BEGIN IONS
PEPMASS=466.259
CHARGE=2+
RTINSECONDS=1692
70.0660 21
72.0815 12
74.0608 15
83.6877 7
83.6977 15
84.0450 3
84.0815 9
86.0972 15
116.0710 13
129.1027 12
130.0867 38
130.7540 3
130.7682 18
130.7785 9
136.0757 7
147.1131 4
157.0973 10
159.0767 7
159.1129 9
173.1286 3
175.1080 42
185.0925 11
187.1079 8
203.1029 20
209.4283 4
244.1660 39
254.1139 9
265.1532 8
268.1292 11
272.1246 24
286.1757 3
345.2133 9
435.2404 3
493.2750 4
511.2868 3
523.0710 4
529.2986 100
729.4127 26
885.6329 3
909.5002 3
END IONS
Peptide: TTSIPSTPK (0.99)
Molecular formula: C40H70N10O15
Backbone bonds with an ion: 5 of 8
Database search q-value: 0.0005
Source protein: Target of Nesh-SH3 (ABI3BP, Q7Z7G0)
Location: 456-464
Taxon: Homo sapiens
Order taken from the database: S3-I4, P5-S6
Ion assignments: y(1) (147.1131), y(2) (244.1660), y(3) (345.2133), y(5) (529.2986), y(5)^2 (265.1532), y(7) (729.4127), b(2) (203.1029), y(1)-H2O (129.1027), y(1)-NH3 (130.0867), y(5)-H2O (511.2868), b(2)-H2O (185.0925), b(3)-H2O (272.1246), a(1) (74.0608), a(2) (175.1080), immonium P (70.0660), immonium K-NH3 (84.0815), immonium L/I (86.0972)

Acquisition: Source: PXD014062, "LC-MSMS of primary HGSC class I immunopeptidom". The analysed material came from Homo sapiens. Conditions of this sample: material: ovarian tumor tissue; clinical group: high-grade serous ovarian carcinoma; extract: MHC class I immunoprecipitated peptides (W6/32). Protease treatment was omitted before the peptides were measured. Instrument for these spectra: Q Exactive HF.